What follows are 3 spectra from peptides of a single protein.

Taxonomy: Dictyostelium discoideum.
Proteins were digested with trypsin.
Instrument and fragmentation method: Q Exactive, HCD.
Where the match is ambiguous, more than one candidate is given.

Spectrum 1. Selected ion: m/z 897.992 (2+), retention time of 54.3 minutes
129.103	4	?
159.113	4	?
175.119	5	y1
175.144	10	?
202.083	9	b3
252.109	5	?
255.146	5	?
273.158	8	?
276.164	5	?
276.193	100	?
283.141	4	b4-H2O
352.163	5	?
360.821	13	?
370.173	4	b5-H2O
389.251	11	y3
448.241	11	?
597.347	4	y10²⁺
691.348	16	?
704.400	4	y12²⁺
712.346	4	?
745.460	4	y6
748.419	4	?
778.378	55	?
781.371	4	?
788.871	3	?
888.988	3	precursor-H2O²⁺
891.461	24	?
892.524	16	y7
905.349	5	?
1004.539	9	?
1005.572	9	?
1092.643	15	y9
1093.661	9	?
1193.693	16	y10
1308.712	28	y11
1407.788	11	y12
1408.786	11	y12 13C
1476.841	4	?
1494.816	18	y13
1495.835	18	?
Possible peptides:
1. GGSVSVDTSIFKLDTIR, probability 99%

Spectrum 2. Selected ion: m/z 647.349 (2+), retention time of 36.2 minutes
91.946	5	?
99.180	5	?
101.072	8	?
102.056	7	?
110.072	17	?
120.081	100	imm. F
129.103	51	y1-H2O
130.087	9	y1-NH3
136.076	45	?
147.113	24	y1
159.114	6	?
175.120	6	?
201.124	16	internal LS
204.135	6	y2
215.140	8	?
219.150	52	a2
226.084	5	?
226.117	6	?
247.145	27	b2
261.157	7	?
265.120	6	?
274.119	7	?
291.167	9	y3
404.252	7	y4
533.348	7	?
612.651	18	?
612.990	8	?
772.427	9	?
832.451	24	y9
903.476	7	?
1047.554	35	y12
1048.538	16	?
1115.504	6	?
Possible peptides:
1. VFGSASVNGALSGK, probability 99%

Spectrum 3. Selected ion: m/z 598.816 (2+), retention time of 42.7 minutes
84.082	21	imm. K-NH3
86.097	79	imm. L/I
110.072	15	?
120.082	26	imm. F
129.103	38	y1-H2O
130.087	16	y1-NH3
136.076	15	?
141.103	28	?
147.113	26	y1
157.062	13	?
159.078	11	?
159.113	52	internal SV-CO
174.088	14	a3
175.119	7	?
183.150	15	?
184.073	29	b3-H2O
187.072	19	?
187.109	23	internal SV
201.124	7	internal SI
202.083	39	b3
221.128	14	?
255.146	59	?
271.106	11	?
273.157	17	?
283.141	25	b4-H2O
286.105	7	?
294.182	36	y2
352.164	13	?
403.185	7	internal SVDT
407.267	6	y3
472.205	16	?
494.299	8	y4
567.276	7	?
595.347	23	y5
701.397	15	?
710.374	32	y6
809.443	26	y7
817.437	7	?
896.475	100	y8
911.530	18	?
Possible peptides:
1. GGSVSVDTSIFK, probability 99%

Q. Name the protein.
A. Uncharacterized protein (DDB_G0290177, Q54GG6).

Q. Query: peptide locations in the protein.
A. GGSVSVDTSIFK (73-84), GGSVSVDTSIFKLDTIR (73-89), VFGSASVNGALSGK (324-337).

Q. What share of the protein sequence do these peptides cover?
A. Of 389 residues, they cover 31 (8%).